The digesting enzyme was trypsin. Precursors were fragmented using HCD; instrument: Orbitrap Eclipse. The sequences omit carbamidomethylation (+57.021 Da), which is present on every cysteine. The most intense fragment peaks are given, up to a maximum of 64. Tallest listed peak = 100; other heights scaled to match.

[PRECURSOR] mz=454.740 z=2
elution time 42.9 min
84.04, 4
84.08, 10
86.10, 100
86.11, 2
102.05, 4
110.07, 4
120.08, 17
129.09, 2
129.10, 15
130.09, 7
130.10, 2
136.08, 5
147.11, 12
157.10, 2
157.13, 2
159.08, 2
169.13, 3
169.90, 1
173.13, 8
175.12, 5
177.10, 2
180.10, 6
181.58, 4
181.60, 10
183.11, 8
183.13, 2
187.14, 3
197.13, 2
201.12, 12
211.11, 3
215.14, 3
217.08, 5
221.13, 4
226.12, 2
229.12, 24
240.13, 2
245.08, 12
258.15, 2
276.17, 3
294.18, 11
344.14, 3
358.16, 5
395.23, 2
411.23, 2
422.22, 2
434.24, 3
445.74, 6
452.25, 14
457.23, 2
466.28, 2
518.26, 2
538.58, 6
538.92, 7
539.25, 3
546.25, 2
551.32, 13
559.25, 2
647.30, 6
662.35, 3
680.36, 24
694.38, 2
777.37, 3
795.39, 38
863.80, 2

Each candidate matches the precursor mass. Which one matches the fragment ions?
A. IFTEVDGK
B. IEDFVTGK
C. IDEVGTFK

Answer: C (IDEVGTFK). Matching the b and y ions to the spectrum gives 2 for A, 4 for B and 10 for C.

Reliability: 0.99
Assigned peaks: 84.04 is immonium E-H2O, 84.08 is immonium K-NH3, 86.10 is immonium L/I, 102.05 is immonium E, 120.08 is immonium F, 129.10 is y1-H2O, 130.09 is y1-NH3, 147.11 is y1, 157.10 is int VG, 159.08 is int GT, 201.12 is a2, 211.11 is b2-H2O, 217.08 is int DE-CO, 229.12 is b2, 240.13 is int VGT-H2O, 245.08 is int DE, 258.15 is int VGT, 276.17 is y2-H2O, 294.18 is y2, 344.14 is int DEV, 358.16 is b3, 395.23 is y3, 434.24 is y4-H2O, 445.74 is p-H2O++, 452.25 is y4, 457.23 is b4, 551.32 is y5, 662.35 is y6-H2O, 680.36 is y6, 777.37 is y7-H2O, 795.39 is y7